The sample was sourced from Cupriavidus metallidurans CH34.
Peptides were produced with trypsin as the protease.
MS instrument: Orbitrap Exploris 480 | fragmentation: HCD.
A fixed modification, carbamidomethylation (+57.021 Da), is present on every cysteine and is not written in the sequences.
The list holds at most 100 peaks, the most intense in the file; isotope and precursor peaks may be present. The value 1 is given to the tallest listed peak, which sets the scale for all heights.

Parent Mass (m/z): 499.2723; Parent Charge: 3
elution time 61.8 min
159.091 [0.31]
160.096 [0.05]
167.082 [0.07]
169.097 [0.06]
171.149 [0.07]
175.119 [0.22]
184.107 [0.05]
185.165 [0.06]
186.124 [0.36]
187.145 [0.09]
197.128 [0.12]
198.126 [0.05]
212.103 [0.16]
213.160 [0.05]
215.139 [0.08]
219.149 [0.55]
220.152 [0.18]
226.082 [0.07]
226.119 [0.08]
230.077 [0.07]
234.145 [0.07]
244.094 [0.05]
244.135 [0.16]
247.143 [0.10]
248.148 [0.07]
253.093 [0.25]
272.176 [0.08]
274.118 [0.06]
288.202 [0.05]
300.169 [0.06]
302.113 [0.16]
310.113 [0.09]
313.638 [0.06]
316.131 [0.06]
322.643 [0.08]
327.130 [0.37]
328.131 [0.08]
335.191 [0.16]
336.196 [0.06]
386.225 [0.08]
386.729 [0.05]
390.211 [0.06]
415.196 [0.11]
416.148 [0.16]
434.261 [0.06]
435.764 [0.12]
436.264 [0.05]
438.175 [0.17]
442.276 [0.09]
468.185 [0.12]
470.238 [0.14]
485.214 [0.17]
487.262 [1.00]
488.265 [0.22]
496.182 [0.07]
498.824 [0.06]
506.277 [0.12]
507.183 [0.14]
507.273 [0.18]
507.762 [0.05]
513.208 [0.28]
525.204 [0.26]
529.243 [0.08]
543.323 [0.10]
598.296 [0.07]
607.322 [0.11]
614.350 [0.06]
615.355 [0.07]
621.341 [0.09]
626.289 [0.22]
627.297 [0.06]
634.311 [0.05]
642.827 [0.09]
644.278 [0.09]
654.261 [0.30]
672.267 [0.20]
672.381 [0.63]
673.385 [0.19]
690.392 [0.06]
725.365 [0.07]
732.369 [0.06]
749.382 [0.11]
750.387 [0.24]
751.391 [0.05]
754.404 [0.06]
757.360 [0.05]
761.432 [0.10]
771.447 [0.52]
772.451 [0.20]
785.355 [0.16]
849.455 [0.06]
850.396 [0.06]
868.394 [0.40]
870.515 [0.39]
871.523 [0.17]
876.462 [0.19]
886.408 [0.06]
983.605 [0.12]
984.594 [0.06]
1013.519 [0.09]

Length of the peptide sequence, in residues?
It contains 13 residues.

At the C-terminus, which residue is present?
Residue: arginine (R).

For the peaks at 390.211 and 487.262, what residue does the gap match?
A residue mass of 97.053, that of proline (P), matches the observed gap of 97.051.

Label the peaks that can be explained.
175.119  y1
390.211  y3
487.262  y4
244.135  y4^2
615.355  y5
672.381  y6
771.447  y7
386.225  y7^2
870.515  y8
435.764  y8^2
983.605  y9
212.103  b2
327.130  b3
513.208  b4
626.289  b5
725.365  b6
470.238  y4-17
496.182  b4-17
184.107  a2
485.214  a4
598.296  a5
415.196  int DWI
529.243  int NDWI
159.091  immonium W
160.096  immonium W 13C
328.131  b3 13C
386.729  y7^2 13C
436.264  y8^2 13C
488.265  y4 13C
627.297  b5 13C
673.385  y6 13C
772.451  y7 13C
871.523  y8 13C

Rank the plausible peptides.
PNDWIVVGKPQSR (high)